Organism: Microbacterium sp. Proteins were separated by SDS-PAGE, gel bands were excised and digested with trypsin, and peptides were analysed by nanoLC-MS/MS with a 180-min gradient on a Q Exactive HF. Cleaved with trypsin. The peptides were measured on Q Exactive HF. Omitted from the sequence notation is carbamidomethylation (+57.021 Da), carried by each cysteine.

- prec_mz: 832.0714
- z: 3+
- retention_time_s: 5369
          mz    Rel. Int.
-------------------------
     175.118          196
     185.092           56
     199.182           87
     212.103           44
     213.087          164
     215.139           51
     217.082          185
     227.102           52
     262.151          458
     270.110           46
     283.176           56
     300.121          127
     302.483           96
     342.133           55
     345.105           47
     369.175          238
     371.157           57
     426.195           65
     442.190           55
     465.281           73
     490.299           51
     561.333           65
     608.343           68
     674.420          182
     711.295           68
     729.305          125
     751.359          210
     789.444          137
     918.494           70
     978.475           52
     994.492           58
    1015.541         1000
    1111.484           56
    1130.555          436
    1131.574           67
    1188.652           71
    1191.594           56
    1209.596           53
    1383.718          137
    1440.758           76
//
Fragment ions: y1 +R = 175.118 | y4 +TTL = 490.299 | y5 +A = 561.333 | y6 +L = 674.420 | y7 +D = 789.444 | y8 +E = 918.494 | y9 +P = 1015.541 | y10 +D = 1130.555 | y13 +PGV = 1383.718 | y14 +G = 1440.758 | b2 +TD = 217.082 | b8 = 729.305 | b12 = 1111.484 | b3-H2O = 270.110 | b8-H2O = 711.295 | internal PS = 185.092 | internal GPG = 212.103 | internal PD = 213.087 | internal TL = 215.139 | internal PE = 227.102 | internal PSD = 300.121 | internal PGVD = 369.175 | internal DAPS = 371.157 | internal PSDAA = 442.190
Proposed sequence: TDAPSDAAPDLGPGVDPEDLATTLR
Estimated confidence: 99%
Formula: C105H168N28O42; Matched intensity: 70%; Measured neutral mass: 2493.192 Da; Order taken from the database: T1-D2, A3-A8, P9-L11, P13-V15, T22-L24